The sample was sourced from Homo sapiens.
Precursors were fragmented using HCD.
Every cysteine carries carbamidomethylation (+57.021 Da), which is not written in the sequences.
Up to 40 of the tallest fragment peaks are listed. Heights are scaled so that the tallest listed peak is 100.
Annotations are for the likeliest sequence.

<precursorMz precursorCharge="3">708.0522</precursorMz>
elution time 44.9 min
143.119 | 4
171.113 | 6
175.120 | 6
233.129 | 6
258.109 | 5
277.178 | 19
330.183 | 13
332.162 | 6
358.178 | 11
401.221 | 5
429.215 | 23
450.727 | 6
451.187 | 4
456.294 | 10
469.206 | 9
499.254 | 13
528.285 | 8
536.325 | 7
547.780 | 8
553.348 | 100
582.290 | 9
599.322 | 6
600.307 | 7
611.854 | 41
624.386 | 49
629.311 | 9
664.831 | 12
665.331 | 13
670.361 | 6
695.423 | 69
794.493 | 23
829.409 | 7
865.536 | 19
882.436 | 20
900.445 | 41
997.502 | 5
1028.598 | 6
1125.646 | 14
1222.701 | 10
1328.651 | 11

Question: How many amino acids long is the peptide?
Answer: Residues: 22.

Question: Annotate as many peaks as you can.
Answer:
175.120 y1
456.294 y4
553.348 y5
277.178 y5^2
624.386 y6
695.423 y7
794.493 y8
865.536 y9
1028.598 y10
1125.646 y11
1222.701 y12
611.854 y12^2
258.109 b3
600.307 b7
829.409 b9
900.445 b10
997.502 b11
1328.651 b14
536.325 y5-NH3
469.206 b6-H2O
582.290 b7-H2O
882.436 b10-H2O
143.119 internal-AV-CO
171.113 internal-AV
332.162 internal-PYA
358.178 internal-PPY
429.215 internal-APPY
528.285 internal-PPYAV
599.322 internal-PPYAVA

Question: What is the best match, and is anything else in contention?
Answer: EGAAGTITQAPPYAVAAPPLAR
P(correct): 99%

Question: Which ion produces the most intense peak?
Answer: m/z 553.348 corresponds to y5, i.e. the last 5 residues (PPLAR), charge 1+.

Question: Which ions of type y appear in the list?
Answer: y1, y4, y5, y6, y7, y8, y9, y10, y11 and y12.

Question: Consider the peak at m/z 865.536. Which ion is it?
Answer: The identity of the m/z 865.536 peak is y9: the last 9 residues (AVAAPPLAR), charge 1+.

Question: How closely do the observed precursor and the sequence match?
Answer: The calculated value is m/z 708.0479, and the resulting error is +6.1 ppm.